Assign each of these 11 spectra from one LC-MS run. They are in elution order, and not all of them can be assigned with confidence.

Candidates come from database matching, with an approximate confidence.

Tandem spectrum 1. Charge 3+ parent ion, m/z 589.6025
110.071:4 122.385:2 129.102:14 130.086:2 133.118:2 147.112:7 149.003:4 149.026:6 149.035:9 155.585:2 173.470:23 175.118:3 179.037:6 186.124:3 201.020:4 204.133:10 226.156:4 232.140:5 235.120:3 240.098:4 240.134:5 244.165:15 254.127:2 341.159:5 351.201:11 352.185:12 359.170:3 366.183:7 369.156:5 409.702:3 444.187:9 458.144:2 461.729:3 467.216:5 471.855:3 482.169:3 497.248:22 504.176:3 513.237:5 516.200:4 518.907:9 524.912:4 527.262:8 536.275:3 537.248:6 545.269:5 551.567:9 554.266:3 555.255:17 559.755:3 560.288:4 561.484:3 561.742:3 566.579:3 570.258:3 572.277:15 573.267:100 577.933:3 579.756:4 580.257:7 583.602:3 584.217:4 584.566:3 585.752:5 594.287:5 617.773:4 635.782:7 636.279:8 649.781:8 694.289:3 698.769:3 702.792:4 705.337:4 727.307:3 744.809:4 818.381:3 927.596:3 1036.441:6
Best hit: NRPEPHSDEN[Deamidated]GSTTPK (more likely than not)
Matched peaks: H immonium 110.071, y_1-H2O 129.102, y_1-NH3 130.086, y_1 147.112, y_2-H2O 226.156, y_2 244.165, b_2-NH3 254.127, b_6²⁺ 366.183, b_7²⁺ 409.702, b_8²⁺ 467.216, b_4 497.248, parent-H2O³⁺ 583.602, y_12²⁺ 635.782, y_12²⁺ isotope 636.279, b_13-H2O²⁺ 702.792, y_7 705.337, b_7 818.381, y_10 1036.441

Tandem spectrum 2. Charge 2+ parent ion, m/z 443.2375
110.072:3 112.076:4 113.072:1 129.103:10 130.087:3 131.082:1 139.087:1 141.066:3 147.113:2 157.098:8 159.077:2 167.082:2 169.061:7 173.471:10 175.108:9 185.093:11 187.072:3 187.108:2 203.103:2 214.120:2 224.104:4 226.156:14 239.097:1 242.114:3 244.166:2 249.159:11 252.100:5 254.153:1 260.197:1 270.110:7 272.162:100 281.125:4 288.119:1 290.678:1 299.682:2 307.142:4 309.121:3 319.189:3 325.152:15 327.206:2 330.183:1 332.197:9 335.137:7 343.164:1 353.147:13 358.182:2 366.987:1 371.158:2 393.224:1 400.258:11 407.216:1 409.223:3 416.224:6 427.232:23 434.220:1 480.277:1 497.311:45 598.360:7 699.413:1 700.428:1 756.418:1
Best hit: EGTTPK[Formyl]PK (more likely than not)
Matched peaks: y_1-H2O 129.103, y_1-NH3 130.087, y_1 147.113, a_2 159.077, b_2-H2O 169.061, b_2 187.072, y_2-H2O 226.156, y_2 244.166, y_4²⁺ 249.159, b_3-H2O 270.110, b_3 288.119, y_5-H2O²⁺ 290.678, y_5²⁺ 299.682, b_4-H2O 371.158, y_3 400.258, y_4-NH3 480.277, y_4 497.311, y_5 598.360, y_6 699.413, y_7 756.418

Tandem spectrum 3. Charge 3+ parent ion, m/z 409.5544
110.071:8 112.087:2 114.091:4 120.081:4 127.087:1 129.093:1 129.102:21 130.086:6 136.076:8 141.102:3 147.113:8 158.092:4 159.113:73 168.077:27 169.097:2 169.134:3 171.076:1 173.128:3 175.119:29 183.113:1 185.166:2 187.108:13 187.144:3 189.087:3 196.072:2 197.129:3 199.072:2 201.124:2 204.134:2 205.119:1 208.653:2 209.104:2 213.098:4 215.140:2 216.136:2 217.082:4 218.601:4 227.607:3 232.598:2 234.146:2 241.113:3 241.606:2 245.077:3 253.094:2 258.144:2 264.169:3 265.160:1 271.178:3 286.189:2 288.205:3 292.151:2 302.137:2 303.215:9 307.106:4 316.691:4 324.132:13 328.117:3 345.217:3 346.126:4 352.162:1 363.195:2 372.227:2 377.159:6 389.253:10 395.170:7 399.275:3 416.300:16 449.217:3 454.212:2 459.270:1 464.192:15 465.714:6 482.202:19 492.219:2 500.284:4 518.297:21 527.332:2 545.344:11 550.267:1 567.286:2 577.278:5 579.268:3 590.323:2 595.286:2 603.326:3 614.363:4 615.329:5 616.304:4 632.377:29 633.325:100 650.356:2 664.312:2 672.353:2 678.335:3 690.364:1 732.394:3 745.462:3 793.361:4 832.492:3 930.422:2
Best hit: HQTN[Deamidated]ISELKR (more likely than not); alternatively HQ[Deamidated]TNISELKR (less likely)
Taxon: Homo sapiens
Matched peaks (best match): H immonium 110.071, R-NH3 immonium 112.087, y_1-NH3 158.092, y_1 175.119, y_3²⁺ 208.653, b_4-H2O²⁺ 232.598, b_4²⁺ 241.606, y_4-H2O²⁺ 264.169, y_2-NH3 286.189, y_2 303.215, y_5²⁺ 316.691, y_3-NH3 399.275, y_3 416.300, b_8-NH3²⁺ 454.212, b_4-H2O 464.192, b_4 482.202, y_4-H2O 527.332, y_4 545.344, b_5-H2O 577.278, b_5 595.286, y_5-H2O 614.363, y_5 632.377, b_6-H2O 664.312, y_6 745.462, b_7-H2O 793.361

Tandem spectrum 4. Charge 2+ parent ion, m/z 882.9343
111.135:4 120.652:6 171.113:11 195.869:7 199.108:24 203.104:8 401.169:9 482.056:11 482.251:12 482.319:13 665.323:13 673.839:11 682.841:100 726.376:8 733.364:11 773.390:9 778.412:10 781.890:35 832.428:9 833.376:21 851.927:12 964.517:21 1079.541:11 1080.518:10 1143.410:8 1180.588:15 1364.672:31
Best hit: TTPTPSTN[Deamidated]SVLSTSTNR (almost certain)
Modifications: deamidation on N8
Matched intensity: 71%
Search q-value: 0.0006
Taxon: Homo sapiens
Matched peaks: int. TP-CO 171.113, int. TP 199.108, b_2 203.104, int. PSTN[Deamidated] 401.169, y_6 665.323, y_13-H2O²⁺ 673.839, y_13²⁺ 682.841, y_14²⁺ 733.364, y_7 778.412, y_15²⁺ 781.890, y_9 964.517, y_10 1079.541, y_11 1180.588, y_13 1364.672

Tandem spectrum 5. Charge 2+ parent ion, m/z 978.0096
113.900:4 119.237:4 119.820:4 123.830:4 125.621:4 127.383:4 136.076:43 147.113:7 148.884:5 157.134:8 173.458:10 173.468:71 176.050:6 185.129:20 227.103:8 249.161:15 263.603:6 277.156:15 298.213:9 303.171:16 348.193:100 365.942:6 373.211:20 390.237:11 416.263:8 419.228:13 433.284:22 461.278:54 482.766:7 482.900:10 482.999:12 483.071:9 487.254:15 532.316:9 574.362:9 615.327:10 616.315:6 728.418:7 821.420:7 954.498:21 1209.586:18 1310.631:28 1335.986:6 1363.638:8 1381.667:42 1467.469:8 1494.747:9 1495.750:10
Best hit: ALYLIATN[Ammonia-loss]GTPELQNPEK (more likely than not)
Matched peaks: Y immonium 136.076, y_1 147.113, a_2 157.134, b_2 185.129, int. PE 227.103, int. LY-CO 249.161, int. LY 277.156, int. LIA 298.213, b_3 348.193, y_3 373.211, int. LYL 390.237, a_4 433.284, b_4 461.278, y_4 487.254, b_5 574.362, y_8 954.498, y_11 1209.586, y_12 1310.631, y_13 1381.667, y_14 1494.747, y_14 isotope 1495.750

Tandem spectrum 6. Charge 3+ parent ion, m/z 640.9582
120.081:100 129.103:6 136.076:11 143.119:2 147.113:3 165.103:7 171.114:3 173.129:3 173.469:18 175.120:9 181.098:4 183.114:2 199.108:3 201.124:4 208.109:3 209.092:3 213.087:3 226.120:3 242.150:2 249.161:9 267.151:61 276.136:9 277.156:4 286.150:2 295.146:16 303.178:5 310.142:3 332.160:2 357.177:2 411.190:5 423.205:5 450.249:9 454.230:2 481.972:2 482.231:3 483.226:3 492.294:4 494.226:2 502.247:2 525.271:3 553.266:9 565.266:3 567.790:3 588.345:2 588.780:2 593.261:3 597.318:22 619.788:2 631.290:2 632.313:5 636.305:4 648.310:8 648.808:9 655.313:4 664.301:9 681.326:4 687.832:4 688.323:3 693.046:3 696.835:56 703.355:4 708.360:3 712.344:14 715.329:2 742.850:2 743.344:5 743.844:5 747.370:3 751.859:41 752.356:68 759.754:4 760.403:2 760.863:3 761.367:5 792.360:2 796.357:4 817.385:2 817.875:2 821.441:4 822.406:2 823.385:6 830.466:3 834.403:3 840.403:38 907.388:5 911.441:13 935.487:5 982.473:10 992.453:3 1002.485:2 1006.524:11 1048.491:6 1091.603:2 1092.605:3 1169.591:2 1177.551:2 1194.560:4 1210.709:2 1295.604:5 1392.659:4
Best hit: unassigned

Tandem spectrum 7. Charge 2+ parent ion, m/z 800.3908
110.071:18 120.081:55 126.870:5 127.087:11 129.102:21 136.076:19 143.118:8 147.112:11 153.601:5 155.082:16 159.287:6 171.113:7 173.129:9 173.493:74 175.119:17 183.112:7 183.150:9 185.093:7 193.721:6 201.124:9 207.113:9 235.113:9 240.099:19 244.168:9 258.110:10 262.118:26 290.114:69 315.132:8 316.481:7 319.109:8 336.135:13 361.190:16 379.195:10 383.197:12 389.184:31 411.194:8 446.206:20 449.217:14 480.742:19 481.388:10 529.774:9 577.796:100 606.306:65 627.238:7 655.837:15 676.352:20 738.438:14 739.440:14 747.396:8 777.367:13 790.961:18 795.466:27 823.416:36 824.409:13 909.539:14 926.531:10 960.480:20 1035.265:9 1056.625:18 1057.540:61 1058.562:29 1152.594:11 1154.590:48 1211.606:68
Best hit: [Formyl]-NFVGPPHFQVIC[Carboxymethyl]R (highly likely)
Modifications: formylation on the N-terminus and carboxymethylation on C12
Matched intensity: 60%
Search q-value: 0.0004
Taxon: Homo sapiens
Matched peaks: H immonium 110.071, F immonium 120.081, int. GP-CO 127.087, int. GP 155.082, y_1 175.119, a_2 262.118, b_2 290.114, y_2-NH3 319.109, y_2 336.135, a_3 361.190, b_3 389.184, b_4 446.206, y_3 449.217, y_7²⁺ 480.742, y_9²⁺ 577.796, y_10²⁺ 606.306, y_11²⁺ 655.837, y_5 676.352, b_7 777.367, y_6 823.416, y_7 960.480, y_8 1057.540, y_9 1154.590, y_10 1211.606

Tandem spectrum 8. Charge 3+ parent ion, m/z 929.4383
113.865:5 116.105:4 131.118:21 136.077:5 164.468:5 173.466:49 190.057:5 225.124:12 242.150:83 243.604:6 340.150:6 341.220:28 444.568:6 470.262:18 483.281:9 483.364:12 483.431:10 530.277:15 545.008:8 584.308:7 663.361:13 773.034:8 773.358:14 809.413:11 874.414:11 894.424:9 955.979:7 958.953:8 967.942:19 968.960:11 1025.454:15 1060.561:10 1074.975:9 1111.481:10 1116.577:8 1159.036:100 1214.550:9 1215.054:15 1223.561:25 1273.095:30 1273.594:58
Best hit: LQVEPAVDTSGVQC[Carboxymethyl]YGPGIEGQGVFR and a sodium ion in place of a proton (+21.982 Da), position not fixed by the fragments (about even)
Matched peaks: Y immonium 136.077, b_2-NH3 225.124, b_2 242.150, b_3 341.220, b_4 470.262, y_10²⁺ 530.277, y_6 663.361, b_8 874.414, y_19²⁺ 1025.454, y_20²⁺ 1074.975, y_11 1116.577, y_22²⁺ 1159.036, y_23-H2O²⁺ 1214.550, y_23-NH3²⁺ 1215.054, y_23²⁺ 1223.561, y_24²⁺ 1273.095, y_24²⁺ isotope 1273.594

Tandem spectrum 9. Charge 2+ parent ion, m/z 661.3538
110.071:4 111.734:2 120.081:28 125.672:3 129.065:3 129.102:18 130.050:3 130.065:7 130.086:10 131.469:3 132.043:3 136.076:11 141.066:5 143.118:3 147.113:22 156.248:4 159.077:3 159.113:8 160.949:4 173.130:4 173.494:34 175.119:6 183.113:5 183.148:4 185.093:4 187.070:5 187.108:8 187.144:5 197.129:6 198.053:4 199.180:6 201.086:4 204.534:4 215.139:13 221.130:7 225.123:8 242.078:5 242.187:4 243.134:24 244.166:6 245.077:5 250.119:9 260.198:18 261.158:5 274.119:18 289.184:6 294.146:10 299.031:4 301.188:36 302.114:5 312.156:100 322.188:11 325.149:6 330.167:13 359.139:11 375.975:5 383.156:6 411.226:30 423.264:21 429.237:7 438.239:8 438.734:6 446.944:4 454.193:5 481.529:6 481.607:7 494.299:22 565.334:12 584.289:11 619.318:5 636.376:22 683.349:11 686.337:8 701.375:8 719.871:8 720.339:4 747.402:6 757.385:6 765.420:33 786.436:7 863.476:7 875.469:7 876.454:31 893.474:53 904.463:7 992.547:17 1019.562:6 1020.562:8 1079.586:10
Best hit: [Formyl]-TLSVQEAAAYLK (highly likely)
Modifications: formylation on the N-terminus
Matched intensity: 57%
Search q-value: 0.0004
Taxon: Homo sapiens
Matched peaks: y_1-H2O 129.102, b_1 130.050, y_1-NH3 130.086, Y immonium 136.076, y_1 147.113, int. SV-CO 159.113, int. SV 187.108, int. EA 201.086, a_2 215.139, b_2-H2O 225.123, y_2-H2O 242.187, b_2 243.134, y_2 260.198, b_3-H2O 312.156, b_3 330.167, b_4-H2O 411.226, y_3 423.264, b_4 429.237, y_8-H2O²⁺ 438.239, y_8-NH3²⁺ 438.734, y_4 494.299, y_5 565.334, y_6 636.376, b_6 686.337, y_7-H2O 747.402, b_7 757.385, y_7 765.420, y_8-H2O 875.469, y_8-NH3 876.454, y_8 893.474, y_9 992.547, y_10 1079.586

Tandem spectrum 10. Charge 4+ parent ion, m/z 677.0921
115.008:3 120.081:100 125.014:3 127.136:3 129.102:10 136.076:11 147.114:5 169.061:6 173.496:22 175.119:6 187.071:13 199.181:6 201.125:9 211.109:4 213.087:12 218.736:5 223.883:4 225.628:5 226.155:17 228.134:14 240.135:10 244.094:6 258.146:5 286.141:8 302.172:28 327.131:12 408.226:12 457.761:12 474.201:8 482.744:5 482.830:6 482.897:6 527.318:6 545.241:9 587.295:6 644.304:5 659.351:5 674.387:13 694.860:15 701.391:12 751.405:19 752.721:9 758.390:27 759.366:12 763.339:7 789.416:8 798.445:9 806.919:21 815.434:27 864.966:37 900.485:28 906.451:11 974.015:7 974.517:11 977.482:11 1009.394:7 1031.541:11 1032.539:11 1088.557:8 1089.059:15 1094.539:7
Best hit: EGVFPDNFAVQINELDKDFPK[Carboxymethyl]PK (about even)
Matched peaks: F immonium 120.081, y_1-H2O 129.102, y_1 147.114, b_2-H2O 169.061, b_2 187.071, int. PD 213.087, y_2-H2O 226.155, int. VQ 228.134, int. NE 244.094, a_3 258.146, b_3 286.141, int. PDN 327.131, int. FPDN 474.201, y_4 527.318, int. PDNFA 545.241, int. PDNFAV 644.304, y_5 674.387, y_11²⁺ 694.860, y_12²⁺ 751.405, y_19³⁺ 758.390, y_6 789.416, y_13-NH3²⁺ 806.919, y_13²⁺ 815.434, y_14²⁺ 864.966, y_15²⁺ 900.485, y_16²⁺ 974.015, y_16²⁺ isotope 974.517, y_8 1032.539, y_18²⁺ 1088.557, y_18²⁺ isotope 1089.059

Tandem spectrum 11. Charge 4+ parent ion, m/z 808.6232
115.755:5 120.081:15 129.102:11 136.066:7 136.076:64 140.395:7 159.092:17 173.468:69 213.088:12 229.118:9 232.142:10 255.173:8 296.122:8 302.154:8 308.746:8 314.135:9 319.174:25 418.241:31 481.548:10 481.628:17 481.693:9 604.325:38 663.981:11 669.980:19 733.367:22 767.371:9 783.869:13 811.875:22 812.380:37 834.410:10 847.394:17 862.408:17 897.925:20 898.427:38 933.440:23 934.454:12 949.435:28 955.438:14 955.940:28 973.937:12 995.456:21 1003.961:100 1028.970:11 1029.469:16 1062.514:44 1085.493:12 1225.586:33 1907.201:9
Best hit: KSDLFQDDLYPDTAGPEAALEAEEWVSGR plus a sodium ion in place of a proton (+21.982 Da), site not determined (highly likely)
Taxon: Homo sapiens
Matched peaks: F immonium 120.081, Y immonium 136.076, W immonium 159.092, int. PD 213.088, int. DL 229.118, y_2 232.142, b_3-NH3 314.135, y_3 319.174, y_4 418.241, y_5 604.325, y_6 733.367, y_15²⁺ 811.875, y_15²⁺ isotope 812.380, b_7 834.410, y_16²⁺ 847.394, y_7 862.408, y_17²⁺ 897.925, y_17²⁺ isotope 898.427, y_8 933.440, b_8 949.435, y_18²⁺ 955.438, y_18²⁺ isotope 955.940, y_19-NH3²⁺ 995.456, y_19²⁺ 1003.961, b_19²⁺ 1028.970, b_19²⁺ isotope 1029.469, b_9 1062.514, b_20²⁺ 1085.493, b_10 1225.586

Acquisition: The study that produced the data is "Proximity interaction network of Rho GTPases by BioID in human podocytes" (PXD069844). The sample material stems from Homo sapiens. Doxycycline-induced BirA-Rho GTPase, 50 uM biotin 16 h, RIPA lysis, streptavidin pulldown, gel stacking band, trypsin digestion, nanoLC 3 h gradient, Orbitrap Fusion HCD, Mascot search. The sample: material: immortalized podocytes, streptavidin pulldown; treatment: BioID bait Rac1; genotype: nucleotide-free mutant. Proteolytic enzyme: trypsin. The data come from Orbitrap Fusion.